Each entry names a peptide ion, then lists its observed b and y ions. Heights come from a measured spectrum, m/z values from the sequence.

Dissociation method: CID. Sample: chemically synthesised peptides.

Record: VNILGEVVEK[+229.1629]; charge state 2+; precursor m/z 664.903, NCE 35
<peaks>
214.119 0.11 "b2";
327.203 0.23 "b3";
376.276 0.98 "y1";
416.753 0.03 "y5^2";
440.287 0.09 "b4";
497.308 0.03 "b5";
501.805 0.04 "y7^2";
505.318 0.92 "y2";
558.347 0.31 "y8^2";
604.387 1.00 "y3";
615.369 0.20 "y9^2";
626.351 0.28 "b6";
703.455 0.61 "y4";
725.419 0.62 "b7";
824.488 0.48 "b8";
832.498 0.21 "y5";
889.519 0.61 "y6";
953.530 0.56 "b9";
1002.603 0.33 "y7";
1115.687 0.04 "y8"
</peaks>

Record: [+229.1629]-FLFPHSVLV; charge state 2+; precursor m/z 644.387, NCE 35
<peaks>
436.255 0.16 "b5^2";
479.771 0.39 "b6^2";
490.323 0.02 "b2";
529.305 0.58 "b7^2";
585.847 1.00 "b8^2";
637.391 0.09 "b3";
651.382 0.01 "y6";
734.444 0.02 "b4";
871.503 0.05 "b5";
958.535 0.01 "b6"
</peaks>

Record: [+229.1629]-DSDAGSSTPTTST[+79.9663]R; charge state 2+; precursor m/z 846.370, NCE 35
<peaks>
345.197 0.18 "b1";
432.229 0.04 "b2";
443.165 0.02 "y3";
544.213 0.03 "y4";
547.256 1.00 "b3";
618.293 0.12 "b4";
645.260 0.06 "y5";
674.275 0.02 "y13^2";
675.315 0.07 "b5";
742.313 0.32 "y6";
762.347 0.12 "b6";
849.379 0.02 "b7";
930.393 0.07 "y8";
950.426 0.40 "b8";
1017.425 0.08 "y9";
1047.479 0.30 "b9";
1074.446 0.06 "y10";
1145.483 0.41 "y11";
1148.527 0.05 "b10";
1249.575 0.12 "b11";
1336.607 0.07 "b12";
1347.542 0.12 "y13"
</peaks>

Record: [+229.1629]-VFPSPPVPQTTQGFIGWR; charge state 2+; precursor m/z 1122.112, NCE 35
<peaks>
329.239 0.09 "b1";
418.220 0.03 "y3";
476.307 0.33 "b2";
531.304 0.02 "y4";
573.360 0.03 "b3";
597.307 0.01 "y10^2";
645.833 0.02 "y11^2";
660.392 0.27 "b4";
678.372 0.02 "y5";
695.367 0.02 "y12^2";
735.394 0.06 "y6";
743.894 0.01 "y13^2";
757.445 0.01 "b5";
792.420 0.46 "y14^2";
835.936 0.02 "y15^2";
854.497 0.01 "b6";
863.452 0.04 "y7";
884.462 0.03 "y16^2";
953.566 0.36 "b7";
957.997 0.22 "y17^2";
964.500 0.06 "y8";
1065.548 0.07 "y9";
1178.677 0.03 "b9";
1193.606 0.02 "y10";
1279.725 0.03 "b10";
1290.659 1.00 "y11";
1380.772 0.02 "b11";
1389.727 0.04 "y12";
1486.780 0.16 "y13";
1508.831 0.03 "b12";
1565.853 0.04 "b13";
1583.833 0.67 "y14";
1670.865 0.11 "y15";
1712.921 0.03 "b14";
1767.918 0.95 "y16";
1826.005 0.04 "b15";
1883.026 0.01 "b16";
1914.986 0.31 "y17"
</peaks>

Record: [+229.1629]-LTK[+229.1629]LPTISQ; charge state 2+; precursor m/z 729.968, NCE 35
<peaks>
234.108 0.03 "y2";
343.254 0.09 "b1";
347.193 0.01 "y3";
444.302 0.04 "b2";
457.826 0.35 "b4^2";
506.352 0.03 "b5^2";
545.293 0.17 "y5";
556.876 0.78 "b6^2";
613.418 0.85 "b7^2";
656.934 1.00 "b8^2";
658.377 0.10 "y6";
801.560 0.20 "b3";
914.644 0.41 "b4";
1015.635 0.07 "y7";
1112.744 0.05 "b6";
1116.683 0.19 "y8";
1225.828 0.06 "b7";
1312.860 0.04 "b8"
</peaks>

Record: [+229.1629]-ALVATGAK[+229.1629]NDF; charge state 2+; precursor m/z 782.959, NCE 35
<peaks>
301.207 0.14 "b1";
414.291 0.26 "b2";
513.360 0.28 "b3";
584.397 0.19 "b4";
585.884 0.15 "b8^2";
642.906 0.13 "b9^2";
685.445 0.13 "b5";
700.419 1.00 "b10^2";
742.466 0.04 "b6";
752.414 0.09 "y4";
813.503 0.05 "b7";
823.451 0.05 "y5";
880.473 0.20 "y6";
981.520 0.23 "y7";
1052.557 0.36 "y8";
1151.626 0.18 "y9";
1170.761 0.02 "b8";
1264.710 0.10 "y10"
</peaks>

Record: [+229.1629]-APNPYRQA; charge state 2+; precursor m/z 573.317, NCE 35
<peaks>
218.114 0.01 "y2";
301.207 0.49 "b1";
374.215 0.03 "y3";
374.690 0.02 "y6^2";
398.260 0.01 "b2";
423.217 0.02 "y7^2";
464.764 0.46 "b6^2";
512.303 0.41 "b3";
528.793 0.16 "b7^2";
609.356 0.02 "b4";
634.331 0.14 "y5";
748.374 0.03 "y6";
772.419 0.13 "b5";
845.426 1.00 "y7";
928.520 0.02 "b6"
</peaks>

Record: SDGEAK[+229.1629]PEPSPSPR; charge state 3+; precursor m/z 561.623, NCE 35
<peaks>
175.119 0.02 "y1";
203.066 0.02 "b2";
228.632 0.02 "y4^2";
260.088 0.02 "b3";
272.172 0.01 "y2";
320.674 0.12 "y6^2";
389.130 0.03 "b4";
409.216 0.85 "b6^2";
433.722 0.71 "y8^2";
456.257 0.09 "y4";
457.743 0.05 "b7^2";
460.167 0.04 "b5";
522.264 0.51 "b8^2";
543.289 0.05 "y5";
570.790 0.01 "b9^2";
612.351 0.21 "y9^2";
614.306 0.08 "b10^2";
640.341 0.54 "y6";
647.869 0.17 "y10^2";
706.349 0.02 "b12^2";
712.391 0.02 "y11^2";
740.901 0.03 "y12^2";
754.875 0.01 "b13^2";
769.384 0.03 "y7";
817.425 0.41 "b6";
866.437 1.00 "y8";
1043.521 0.03 "b8"
</peaks>

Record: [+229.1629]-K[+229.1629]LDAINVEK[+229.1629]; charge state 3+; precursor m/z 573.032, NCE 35
<peaks>
294.218 0.02 "b1^2";
350.760 0.02 "b2^2";
359.718 0.04 "y4^2";
376.276 0.09 "y1";
408.273 1.00 "b3^2";
443.792 0.22 "b4^2";
500.334 0.16 "b5^2";
505.318 0.19 "y2";
509.293 0.02 "y7^2";
557.355 0.22 "b6^2";
587.428 0.01 "b1";
604.387 0.10 "y3";
606.889 0.18 "b7^2";
671.411 0.11 "b8^2";
718.430 0.17 "y4";
815.539 0.02 "b3";
831.514 0.03 "y5";
886.576 0.03 "b4";
902.551 0.19 "y6";
999.660 0.02 "b5";
1017.578 0.01 "y7"
</peaks>

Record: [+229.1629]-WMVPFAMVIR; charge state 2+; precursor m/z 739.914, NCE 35
<peaks>
288.203 0.01 "y2";
387.271 0.03 "y3";
416.250 0.38 "b1";
417.239 0.07 "y7^2";
518.312 0.04 "y4";
547.290 0.63 "b2";
589.349 0.03 "y5";
646.358 0.86 "b3";
833.470 1.00 "y7";
890.480 0.07 "b5";
932.539 0.33 "y8";
961.517 0.20 "b6";
1063.579 0.54 "y9";
1092.557 0.17 "b7";
1191.626 0.13 "b8";
1304.710 0.14 "b9"
</peaks>

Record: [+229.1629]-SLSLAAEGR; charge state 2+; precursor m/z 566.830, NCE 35
<peaks>
175.119 0.05 "y1";
232.140 0.69 "y2";
317.202 0.17 "b1";
352.190 0.01 "y7^2";
361.183 0.02 "y3";
430.286 0.13 "b2";
432.220 0.07 "y4";
503.257 0.11 "y5";
517.318 0.20 "b3";
616.341 0.10 "y6";
630.402 0.31 "b4";
701.440 0.53 "b5";
703.373 0.28 "y7";
772.477 0.51 "b6";
816.457 0.21 "y8";
901.519 1.00 "b7";
958.541 0.15 "b8"
</peaks>

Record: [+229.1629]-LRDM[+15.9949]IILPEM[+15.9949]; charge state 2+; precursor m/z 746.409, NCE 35
<peaks>
295.096 0.01 "y2";
392.149 0.56 "y3";
437.755 0.01 "b5^2";
494.297 0.07 "b6^2";
505.233 0.18 "y4";
550.839 0.25 "b7^2";
599.365 0.06 "b8^2";
614.382 0.20 "b3";
618.317 0.02 "y5";
663.886 0.31 "b9^2";
761.418 0.01 "b4";
874.502 0.04 "b5";
878.436 0.04 "y7";
987.586 0.24 "b6";
1100.670 1.00 "b7";
1326.765 0.04 "b9"
</peaks>

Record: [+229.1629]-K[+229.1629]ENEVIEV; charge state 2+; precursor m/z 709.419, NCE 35
<peaks>
480.282 0.41 "b4^2";
529.816 0.68 "b5^2";
586.358 0.67 "b6^2";
587.428 0.05 "b1";
588.324 0.01 "y5";
650.879 1.00 "b7^2";
716.471 0.01 "b2";
830.514 0.02 "b3";
959.556 0.03 "b4";
1058.625 0.06 "b5";
1171.709 0.03 "b6"
</peaks>

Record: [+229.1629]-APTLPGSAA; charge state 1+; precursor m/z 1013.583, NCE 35
<peaks>
301.207 0.07 "b1";
398.260 0.03 "b2";
402.198 0.27 "y5";
499.308 0.25 "b3";
515.282 0.05 "y6";
612.392 1.00 "b4";
709.445 0.02 "b5";
713.383 0.42 "y8";
766.466 0.07 "b6";
853.498 0.20 "b7";
924.535 0.41 "b8"
</peaks>